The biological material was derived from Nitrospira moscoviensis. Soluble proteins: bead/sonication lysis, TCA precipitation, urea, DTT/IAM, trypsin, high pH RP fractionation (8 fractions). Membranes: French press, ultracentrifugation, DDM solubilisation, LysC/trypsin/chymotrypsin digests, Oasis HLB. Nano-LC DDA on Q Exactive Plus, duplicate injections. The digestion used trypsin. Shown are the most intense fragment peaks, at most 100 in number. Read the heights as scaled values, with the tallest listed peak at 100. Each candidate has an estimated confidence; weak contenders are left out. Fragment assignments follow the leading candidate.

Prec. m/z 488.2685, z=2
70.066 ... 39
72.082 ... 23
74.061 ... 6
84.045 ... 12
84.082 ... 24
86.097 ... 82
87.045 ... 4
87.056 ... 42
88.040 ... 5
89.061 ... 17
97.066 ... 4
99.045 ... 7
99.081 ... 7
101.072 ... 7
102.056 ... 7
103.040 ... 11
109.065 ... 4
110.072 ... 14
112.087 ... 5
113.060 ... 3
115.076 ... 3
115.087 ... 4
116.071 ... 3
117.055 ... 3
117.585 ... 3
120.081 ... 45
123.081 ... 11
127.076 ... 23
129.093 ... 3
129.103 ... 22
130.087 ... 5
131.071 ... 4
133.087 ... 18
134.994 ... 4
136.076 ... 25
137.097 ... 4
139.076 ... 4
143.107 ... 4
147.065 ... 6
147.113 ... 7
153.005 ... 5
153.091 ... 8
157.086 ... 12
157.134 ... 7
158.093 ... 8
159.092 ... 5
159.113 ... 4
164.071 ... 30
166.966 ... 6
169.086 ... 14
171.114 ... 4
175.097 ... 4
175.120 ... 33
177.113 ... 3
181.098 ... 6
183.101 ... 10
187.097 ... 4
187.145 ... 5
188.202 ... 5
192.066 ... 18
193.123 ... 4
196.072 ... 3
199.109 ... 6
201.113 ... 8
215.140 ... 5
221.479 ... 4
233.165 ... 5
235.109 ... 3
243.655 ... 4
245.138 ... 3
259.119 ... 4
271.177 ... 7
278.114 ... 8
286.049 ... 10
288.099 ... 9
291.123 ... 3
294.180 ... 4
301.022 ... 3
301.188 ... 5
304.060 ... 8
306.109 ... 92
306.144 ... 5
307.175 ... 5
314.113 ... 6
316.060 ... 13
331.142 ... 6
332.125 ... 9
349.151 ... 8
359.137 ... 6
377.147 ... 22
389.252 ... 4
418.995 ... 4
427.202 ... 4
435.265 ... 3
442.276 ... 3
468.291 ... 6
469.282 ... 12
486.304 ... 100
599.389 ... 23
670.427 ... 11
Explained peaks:
y1 +R 175.120
y3 +TL 389.252
y4 +P 486.304
y4²⁺ 243.655
y5 +L 599.389
y6 +A 670.427
b1 +[+27.9949]-Y 192.066
b2 +N 306.109
b3 +A 377.147
y1-NH3 158.093
y2-NH3 271.177
y4-H2O 468.291
y4-NH3 469.282
b2-H2O 288.099
b3-H2O 359.137
a1 164.071
a2 278.114
a3 349.151
PT-CO internal 171.114
PT-H2O internal 181.098
TL-CO internal 187.145
PT internal 199.109
TL internal 215.140
immonium P 70.066
immonium T 74.061
immonium L/I 86.097
immonium N 87.056
immonium R-NH3 112.087
immonium Y 136.076
Peptide call: [+27.9949]-YNALPTLR (prob. 90%)
Modifications: formylation on the N-terminus
Elemental formula: C44H70N12O13
Calculated monoisotopic mass: 974.5185 Da
Mass error: +4.0 ppm
Intensity explained: 54%
Bonds covered: 6 of 7
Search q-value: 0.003
Source protein: Transporter (NITMOv2_1616, A0A0K2GAS0)
Residues: 155-162
Taxon: Nitrospira moscoviensis
Observed mass: 974.522 Da